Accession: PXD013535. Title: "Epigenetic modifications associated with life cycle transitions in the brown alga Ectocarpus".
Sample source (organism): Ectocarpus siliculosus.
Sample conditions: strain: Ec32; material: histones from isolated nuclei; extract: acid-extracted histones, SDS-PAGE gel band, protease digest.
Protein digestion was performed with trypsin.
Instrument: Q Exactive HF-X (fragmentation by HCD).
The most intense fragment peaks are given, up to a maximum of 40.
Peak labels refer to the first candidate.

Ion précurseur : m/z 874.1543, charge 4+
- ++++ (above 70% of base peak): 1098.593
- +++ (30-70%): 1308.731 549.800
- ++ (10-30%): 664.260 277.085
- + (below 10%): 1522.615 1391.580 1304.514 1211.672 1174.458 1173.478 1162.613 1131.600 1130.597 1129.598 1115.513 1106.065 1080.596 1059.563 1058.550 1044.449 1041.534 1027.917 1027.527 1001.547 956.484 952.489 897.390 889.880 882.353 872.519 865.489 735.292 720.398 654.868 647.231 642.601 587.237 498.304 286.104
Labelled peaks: 1098.593: y9; 1308.731: y11; 549.800: y9++; 277.085: int. EM[Oxidation]; 664.260: b6; 498.304: y4; 654.868: y11++; 1027.917: b18++; 1001.547: y8; 735.292: b7; 889.880: b16++; 647.231: b6-NH3; 1211.672: y10; 286.104: b3-H2O
Match: SSEM[Oxidation]NVAFPKPDSDEQM[Oxidation]EMPIPEQFVHTIK, moderate; else SSEM[Oxidation]NVAFPKPDSDEQMEM[Oxidation]PIPEQFVHTIK, very low
These differ only in where the modification sits.
From protein: C-CAP/cofactor C-like domain-containing protein (Esi_0124_0040, D7FIY2); Protein positions: 397-426; Protein's organism: Ectocarpus siliculosus; Precursor neutral mass: 3492.588 Da